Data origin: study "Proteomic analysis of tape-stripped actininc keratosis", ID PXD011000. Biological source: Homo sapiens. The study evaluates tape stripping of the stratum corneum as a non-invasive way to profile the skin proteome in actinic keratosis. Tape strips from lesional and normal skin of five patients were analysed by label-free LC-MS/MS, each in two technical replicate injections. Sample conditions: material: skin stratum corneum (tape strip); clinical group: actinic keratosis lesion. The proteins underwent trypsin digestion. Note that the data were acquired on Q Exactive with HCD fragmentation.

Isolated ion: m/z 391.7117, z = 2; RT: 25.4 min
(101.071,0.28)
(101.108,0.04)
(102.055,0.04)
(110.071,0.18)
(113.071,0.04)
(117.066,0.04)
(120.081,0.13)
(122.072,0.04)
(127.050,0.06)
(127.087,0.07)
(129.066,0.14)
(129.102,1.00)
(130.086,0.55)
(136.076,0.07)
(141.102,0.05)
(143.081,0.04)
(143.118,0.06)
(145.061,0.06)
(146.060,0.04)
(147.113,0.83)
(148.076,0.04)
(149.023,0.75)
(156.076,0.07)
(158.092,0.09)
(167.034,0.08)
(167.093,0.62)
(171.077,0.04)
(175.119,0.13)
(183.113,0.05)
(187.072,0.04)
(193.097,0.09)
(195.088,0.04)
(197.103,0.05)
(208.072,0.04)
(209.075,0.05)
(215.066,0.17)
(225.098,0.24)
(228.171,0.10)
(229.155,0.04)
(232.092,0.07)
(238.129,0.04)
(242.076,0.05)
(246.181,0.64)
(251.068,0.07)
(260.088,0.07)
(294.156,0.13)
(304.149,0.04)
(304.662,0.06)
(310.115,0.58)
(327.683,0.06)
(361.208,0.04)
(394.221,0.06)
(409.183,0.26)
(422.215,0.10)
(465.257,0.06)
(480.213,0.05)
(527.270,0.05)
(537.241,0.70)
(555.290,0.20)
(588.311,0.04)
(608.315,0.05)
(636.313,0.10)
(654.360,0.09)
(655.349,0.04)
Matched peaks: y1 +K (147.113); y2 +V (246.181); y3 +D (361.208); y4 +H(+57.02) (555.290); y5 +V (654.360); y5^2 (327.683); b2 +GA (129.066); b4 +VH(+57.02) (422.215); b5 +D (537.241); b6 +V (636.313); y1-18 (129.102); y1-17 (130.086); y2-18 (228.171); y2-17 (229.155); a2 (101.071); a4 (394.221); a6 (608.315); int VH(+57.02)D (409.183); imm K (101.108); imm H (110.071)
Sequence: GAVH(+57.02)DVK (confidence 90%)
Modifications: carbamidomethylation on H4
Elemental formula: C33H55N11O11
Observed mass: 781.409 Da
Order not shown by the fragments: G1-A2